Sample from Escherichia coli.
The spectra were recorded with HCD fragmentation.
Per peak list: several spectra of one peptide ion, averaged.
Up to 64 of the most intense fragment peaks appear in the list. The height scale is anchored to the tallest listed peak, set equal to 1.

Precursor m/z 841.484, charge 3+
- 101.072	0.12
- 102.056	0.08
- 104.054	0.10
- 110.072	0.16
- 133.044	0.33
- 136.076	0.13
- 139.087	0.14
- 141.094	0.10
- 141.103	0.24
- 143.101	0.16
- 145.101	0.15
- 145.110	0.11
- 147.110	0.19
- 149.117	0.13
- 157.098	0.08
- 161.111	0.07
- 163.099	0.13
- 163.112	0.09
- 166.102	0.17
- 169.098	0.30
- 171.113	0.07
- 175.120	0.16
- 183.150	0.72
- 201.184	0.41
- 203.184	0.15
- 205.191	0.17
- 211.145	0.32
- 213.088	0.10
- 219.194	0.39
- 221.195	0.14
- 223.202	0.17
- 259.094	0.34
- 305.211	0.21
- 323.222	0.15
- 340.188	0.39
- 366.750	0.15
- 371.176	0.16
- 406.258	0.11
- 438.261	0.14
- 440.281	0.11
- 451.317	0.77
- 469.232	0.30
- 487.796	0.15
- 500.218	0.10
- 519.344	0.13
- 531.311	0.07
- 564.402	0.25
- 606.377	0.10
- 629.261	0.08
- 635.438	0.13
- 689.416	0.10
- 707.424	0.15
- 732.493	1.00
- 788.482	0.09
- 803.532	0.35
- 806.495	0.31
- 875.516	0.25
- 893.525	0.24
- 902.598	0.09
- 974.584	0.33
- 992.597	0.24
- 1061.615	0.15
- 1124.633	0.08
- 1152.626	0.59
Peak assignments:
102.056: imm(E)
133.044: imm(C(cam))
305.211: whole tag
340.188: int PIE
366.750: y4++
371.176: int C(+57.02)PI
406.258: b1
451.317: y1
469.232: int PIEE
500.218: int C(+57.02)PIE
519.344: b2
564.402: y2
606.377: b3
635.438: y3
689.416: b4-H2O
707.424: b4
732.493: y4
788.482: b5-H2O
803.532: y5
806.495: b5
875.516: b6-H2O
893.525: b6
902.598: y6
974.584: b7-H2O
992.597: b7
1124.633: a8
1152.626: b8
Proposed sequence: (+304.21)-TLSTVSVC(+57.02)PIEEVAPAIK(+304.21)
ID confidence: near certain, 99%
PTMs: an iTRAQ 8-plex tag on the N-terminus, carbamidomethylation on C8 and an iTRAQ 8-plex tag on K18; Theoretical neutral mass: 2521.4287 Da; Intensity explained: 52%; Backbone bonds with an ion: 14 of 17; Species: Escherichia coli; Stretches of unproven order: P9-E12